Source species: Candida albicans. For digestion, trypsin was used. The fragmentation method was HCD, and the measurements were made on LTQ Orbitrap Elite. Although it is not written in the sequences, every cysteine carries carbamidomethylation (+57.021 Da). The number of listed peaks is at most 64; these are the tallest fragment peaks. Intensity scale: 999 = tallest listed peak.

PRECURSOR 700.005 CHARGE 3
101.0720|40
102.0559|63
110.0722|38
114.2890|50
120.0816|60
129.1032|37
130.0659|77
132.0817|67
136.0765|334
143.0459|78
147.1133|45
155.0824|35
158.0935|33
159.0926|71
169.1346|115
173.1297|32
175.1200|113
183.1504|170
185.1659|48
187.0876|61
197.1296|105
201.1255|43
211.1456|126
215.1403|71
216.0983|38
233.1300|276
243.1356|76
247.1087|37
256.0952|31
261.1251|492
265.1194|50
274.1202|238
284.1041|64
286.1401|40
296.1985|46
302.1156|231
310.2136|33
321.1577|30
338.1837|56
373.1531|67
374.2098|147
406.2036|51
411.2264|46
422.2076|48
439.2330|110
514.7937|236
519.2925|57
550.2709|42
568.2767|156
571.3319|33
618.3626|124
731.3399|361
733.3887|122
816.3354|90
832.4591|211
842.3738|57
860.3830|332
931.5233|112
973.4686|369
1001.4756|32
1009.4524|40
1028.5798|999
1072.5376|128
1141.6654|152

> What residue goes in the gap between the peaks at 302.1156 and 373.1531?
Observed difference: 71.0375. Matching residue: alanine (A). Residue mass: 71.0371.

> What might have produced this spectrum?
1. DWASQGNGPLVLEYETYR (almost certain)

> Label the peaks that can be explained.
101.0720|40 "Q immonium"
102.0559|63 "E immonium"
110.0722|38 "?"
114.2890|50 "?"
120.0816|60 "?"
129.1032|37 "?"
130.0659|77 "?"
132.0817|67 "?"
136.0765|334 "Y immonium"
143.0459|78 "?"
147.1133|45 "?"
155.0824|35 "?"
158.0935|33 "y1-NH3"
159.0926|71 "W immonium"
169.1346|115 "?"
173.1297|32 "?"
175.1200|113 "y1"
183.1504|170 "?"
185.1659|48 "?"
187.0876|61 "?"
197.1296|105 "?"
201.1255|43 "?"
211.1456|126 "?"
215.1403|71 "?"
216.0983|38 "?"
233.1300|276 "?"
243.1356|76 "?"
247.1087|37 "?"
256.0952|31 "?"
261.1251|492 "?"
265.1194|50 "?"
274.1202|238 "a2"
284.1041|64 "b2-H2O"
286.1401|40 "?"
296.1985|46 "?"
302.1156|231 "b2"
310.2136|33 "PLV internal"
321.1577|30 "y2-NH3"
338.1837|56 "y2"
373.1531|67 "b3"
374.2098|147 "?"
406.2036|51 "?"
411.2264|46 "?"
422.2076|48 "y3-NH3"
439.2330|110 "y3"
514.7937|236 "?"
519.2925|57 "?"
550.2709|42 "y4-H2O"
568.2767|156 "y4"
571.3319|33 "?"
618.3626|124 "?"
731.3399|361 "y5"
733.3887|122 "?"
816.3354|90 "b8"
832.4591|211 "?"
842.3738|57 "y6-H2O"
860.3830|332 "y6"
931.5233|112 "?"
973.4686|369 "y7"
1001.4756|32 "?"
1009.4524|40 "b10-NH3"
1028.5798|999 "?"
1072.5376|128 "y8"
1141.6654|152 "?"

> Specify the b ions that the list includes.
b2, b3 and b8.

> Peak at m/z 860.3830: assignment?
mz=860.3830; ion=y6; description=the last 6 residues (EYETYR), charge 1+

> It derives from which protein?
Pyruvate dehydrogenase E1 component subunit alpha (PDA1, Q5A0Z9), residues 271 to 288.

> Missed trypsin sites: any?
No site was missed.